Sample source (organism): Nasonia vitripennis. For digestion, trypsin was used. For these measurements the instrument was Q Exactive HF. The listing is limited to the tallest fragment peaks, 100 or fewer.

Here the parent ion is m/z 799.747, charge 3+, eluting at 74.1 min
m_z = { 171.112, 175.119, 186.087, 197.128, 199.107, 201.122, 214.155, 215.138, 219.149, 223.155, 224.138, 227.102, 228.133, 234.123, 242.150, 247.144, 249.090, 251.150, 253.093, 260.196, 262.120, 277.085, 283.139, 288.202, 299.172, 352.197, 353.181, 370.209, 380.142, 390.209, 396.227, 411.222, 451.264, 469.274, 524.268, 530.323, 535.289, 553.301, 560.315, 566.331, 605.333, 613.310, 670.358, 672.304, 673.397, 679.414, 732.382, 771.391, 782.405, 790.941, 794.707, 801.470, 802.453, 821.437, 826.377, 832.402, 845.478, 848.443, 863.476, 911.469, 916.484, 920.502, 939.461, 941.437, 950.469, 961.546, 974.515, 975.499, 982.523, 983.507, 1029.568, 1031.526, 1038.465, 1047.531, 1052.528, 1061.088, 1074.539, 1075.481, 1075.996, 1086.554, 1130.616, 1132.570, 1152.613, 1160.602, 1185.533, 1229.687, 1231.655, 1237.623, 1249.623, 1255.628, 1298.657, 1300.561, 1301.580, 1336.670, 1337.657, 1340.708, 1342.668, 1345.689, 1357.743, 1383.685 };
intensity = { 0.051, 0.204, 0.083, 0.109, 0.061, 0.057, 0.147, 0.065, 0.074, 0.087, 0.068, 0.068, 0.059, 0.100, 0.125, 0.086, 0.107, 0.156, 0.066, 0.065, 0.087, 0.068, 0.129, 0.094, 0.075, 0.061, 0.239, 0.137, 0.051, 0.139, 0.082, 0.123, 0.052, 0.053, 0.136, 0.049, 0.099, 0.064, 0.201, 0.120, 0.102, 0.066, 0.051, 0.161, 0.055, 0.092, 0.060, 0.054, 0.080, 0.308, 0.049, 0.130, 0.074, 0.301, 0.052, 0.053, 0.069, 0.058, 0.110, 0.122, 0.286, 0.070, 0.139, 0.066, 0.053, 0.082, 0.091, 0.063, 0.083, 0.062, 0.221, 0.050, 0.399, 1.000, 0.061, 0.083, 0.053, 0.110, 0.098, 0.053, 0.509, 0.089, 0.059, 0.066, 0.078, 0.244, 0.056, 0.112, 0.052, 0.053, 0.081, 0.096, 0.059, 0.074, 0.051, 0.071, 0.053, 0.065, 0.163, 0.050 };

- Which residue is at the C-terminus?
  It is arginine (R).

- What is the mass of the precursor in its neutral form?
  Using (m/z − 1.00728) × 3, the mass is 2396.219 Da.

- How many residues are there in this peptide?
  Residues: 22.

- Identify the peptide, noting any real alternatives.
  * M(ox)EPGQLPGLLGQIPEPNANHLR, very strong, 99%

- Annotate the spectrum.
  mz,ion
175.119,y1+
249.090,a2+
277.085,b2+
283.139,int(PGQ)
288.202,y2+
299.172,int(GQL)
411.222,y7++
524.268,y9++
566.331,int(PGLLGQ)
672.304,b6+
821.437,y7+
826.377,b8+
863.476,y16++
911.469,a9+
939.461,b9+
950.469,y8+
1047.531,y9+
1052.528,b10+
1061.088,y20++
1160.602,y10+
1237.623,b12+
1345.689,y12+

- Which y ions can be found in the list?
  y1, y2, y7, y8, y9, y10, y12, y16 and y20.